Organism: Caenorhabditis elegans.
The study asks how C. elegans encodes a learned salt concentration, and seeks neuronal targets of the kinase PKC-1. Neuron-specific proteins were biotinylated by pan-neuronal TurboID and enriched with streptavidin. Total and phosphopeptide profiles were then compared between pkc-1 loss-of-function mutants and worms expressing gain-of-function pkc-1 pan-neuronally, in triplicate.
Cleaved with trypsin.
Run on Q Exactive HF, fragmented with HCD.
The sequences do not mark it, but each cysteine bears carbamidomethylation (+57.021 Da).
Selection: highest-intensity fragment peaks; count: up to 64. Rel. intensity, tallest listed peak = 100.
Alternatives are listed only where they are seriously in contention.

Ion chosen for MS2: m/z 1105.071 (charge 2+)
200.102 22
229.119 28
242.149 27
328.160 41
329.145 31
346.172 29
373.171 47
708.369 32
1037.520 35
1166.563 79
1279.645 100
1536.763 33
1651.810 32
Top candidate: LQVEHTVTEEITGVDLVQAQ
Chance of being right: 0.90
Chemical formula: C95H157N25O35
Calculated mass: 2208.1274 Da
Bond coverage: 7 of 19
Species: Caenorhabditis elegans
Peptide ends: one end was not made by the enzyme
Residues whose order the peaks leave open: L1-Q2, V3-T6, V7-E9, T12-D15, L16-V17, Q18-Q20
Explained peaks: 1279.645 = b11, 1166.563 = b10, 373.171 = internal TGVD, 328.160 = y3-H2O, 1037.520 = b9, 708.369 = b6, 1651.810 = b15, 329.145 = y3-NH3, 346.172 = y3, 229.119 = internal VE, 242.149 = b2, 200.102 = y2-H2O